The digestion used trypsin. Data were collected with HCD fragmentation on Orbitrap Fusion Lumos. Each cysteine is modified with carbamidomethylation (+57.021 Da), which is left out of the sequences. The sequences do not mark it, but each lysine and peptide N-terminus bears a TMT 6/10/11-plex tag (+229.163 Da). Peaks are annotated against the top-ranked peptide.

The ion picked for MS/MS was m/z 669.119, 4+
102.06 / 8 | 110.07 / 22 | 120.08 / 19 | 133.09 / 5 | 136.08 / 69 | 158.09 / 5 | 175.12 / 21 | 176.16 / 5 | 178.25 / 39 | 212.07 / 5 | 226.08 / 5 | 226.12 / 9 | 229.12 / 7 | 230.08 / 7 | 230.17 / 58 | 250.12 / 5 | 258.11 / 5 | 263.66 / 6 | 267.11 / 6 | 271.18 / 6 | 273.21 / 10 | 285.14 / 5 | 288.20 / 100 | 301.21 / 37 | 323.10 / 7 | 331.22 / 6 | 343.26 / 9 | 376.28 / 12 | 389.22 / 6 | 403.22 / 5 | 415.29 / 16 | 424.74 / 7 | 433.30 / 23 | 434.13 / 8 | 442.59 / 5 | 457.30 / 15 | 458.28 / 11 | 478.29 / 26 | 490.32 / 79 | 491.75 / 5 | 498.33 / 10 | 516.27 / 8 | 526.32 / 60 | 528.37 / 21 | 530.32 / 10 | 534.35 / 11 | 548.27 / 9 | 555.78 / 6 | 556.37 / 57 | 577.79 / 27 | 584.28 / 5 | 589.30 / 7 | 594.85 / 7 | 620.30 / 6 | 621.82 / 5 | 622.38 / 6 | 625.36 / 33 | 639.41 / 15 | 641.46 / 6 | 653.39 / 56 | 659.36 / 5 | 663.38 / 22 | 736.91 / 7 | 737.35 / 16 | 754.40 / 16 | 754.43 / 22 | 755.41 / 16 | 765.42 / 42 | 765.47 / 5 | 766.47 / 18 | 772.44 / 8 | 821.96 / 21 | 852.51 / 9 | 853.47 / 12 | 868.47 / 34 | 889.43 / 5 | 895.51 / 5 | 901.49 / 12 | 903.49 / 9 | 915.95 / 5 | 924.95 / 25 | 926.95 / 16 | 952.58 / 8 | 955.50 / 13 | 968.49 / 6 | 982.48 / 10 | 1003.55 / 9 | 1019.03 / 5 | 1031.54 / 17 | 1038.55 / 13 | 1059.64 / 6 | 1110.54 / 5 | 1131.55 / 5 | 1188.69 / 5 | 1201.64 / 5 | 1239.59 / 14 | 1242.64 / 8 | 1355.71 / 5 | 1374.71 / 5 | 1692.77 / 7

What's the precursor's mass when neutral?
Neutral mass = 4 × (m/z − 1.00728) = 2672.447 Da.

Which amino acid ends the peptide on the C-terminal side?
Arginine, written R.

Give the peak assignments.
  175.12 y(1)
  288.20 y(2)
  589.30 y(5)
  1059.64 y(7)
  530.32 y(7) 2+
  1188.69 y(8)
  594.85 y(8) 2+
  663.38 y(9) 2+
  442.59 y(9) 3+
  736.91 y(10) 2+
  765.42 y(11) 2+
  821.96 y(12) 2+
  903.49 y(13) 2+
  301.21 b(1)
  526.32 b(3)
  639.41 b(4)
  754.43 b(5)
  868.47 b(6)
  1031.54 b(7)
  1201.64 b(9)
  158.09 y(1)-NH3
  271.18 y(2)-NH3
  622.38 b(4)-NH3
  273.21 a(1)
  498.33 a(3)
  1003.55 a(7)
  528.37 internal-IKG
  659.36 internal-KGED
  102.06 immonium E
  110.07 immonium H
  120.08 immonium F
  136.08 immonium Y
  230.17 tag ion

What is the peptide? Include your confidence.
APQIDNYLGFHEIKGEDLR
ID confidence: very high
Competing matches: none close

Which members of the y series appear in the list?
y1, y2, y5, y7, y8, y9, y10, y11, y12 and y13.